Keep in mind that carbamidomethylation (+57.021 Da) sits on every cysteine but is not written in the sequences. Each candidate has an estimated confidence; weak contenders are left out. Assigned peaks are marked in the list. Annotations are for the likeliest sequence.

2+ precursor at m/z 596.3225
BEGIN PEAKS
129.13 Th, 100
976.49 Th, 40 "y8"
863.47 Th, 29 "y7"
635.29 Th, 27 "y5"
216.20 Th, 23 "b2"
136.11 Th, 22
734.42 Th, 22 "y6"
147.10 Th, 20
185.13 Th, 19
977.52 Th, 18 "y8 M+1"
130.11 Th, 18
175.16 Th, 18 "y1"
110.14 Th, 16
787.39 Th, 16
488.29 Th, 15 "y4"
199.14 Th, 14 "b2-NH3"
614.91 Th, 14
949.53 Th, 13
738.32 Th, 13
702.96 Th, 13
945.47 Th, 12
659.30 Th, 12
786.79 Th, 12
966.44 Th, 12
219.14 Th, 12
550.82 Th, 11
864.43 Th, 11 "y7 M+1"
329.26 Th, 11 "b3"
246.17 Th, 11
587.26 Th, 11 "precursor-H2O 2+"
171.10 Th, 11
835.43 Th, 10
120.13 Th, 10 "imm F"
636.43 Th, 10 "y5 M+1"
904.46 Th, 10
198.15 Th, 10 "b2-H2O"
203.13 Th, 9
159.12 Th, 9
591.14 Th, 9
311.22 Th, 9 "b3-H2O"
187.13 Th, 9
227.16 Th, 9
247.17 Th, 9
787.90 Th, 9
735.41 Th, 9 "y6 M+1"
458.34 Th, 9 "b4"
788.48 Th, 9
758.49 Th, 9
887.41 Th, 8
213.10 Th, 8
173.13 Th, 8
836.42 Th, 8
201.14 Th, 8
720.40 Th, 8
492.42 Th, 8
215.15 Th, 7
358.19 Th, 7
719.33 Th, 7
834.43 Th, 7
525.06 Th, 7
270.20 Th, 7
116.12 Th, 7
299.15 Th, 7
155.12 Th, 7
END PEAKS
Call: SKLEVFSPER [near certain]
Elemental formula: C53H86N14O17
Species: Homo sapiens
Measured neutral mass: 1190.630 Da
Order not shown by the fragments: S1-K2, S7-E9

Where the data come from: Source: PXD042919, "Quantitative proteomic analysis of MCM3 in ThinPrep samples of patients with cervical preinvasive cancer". The sample was prepared from Homo sapiens. Conditions of this sample: material: cervical cytology cells (ThinPrep liquid-based sample); method: Orbitrap Fusion, DDA. The protease used was trypsin. Fragment masses are of low resolution, good to about 0.5 m/z.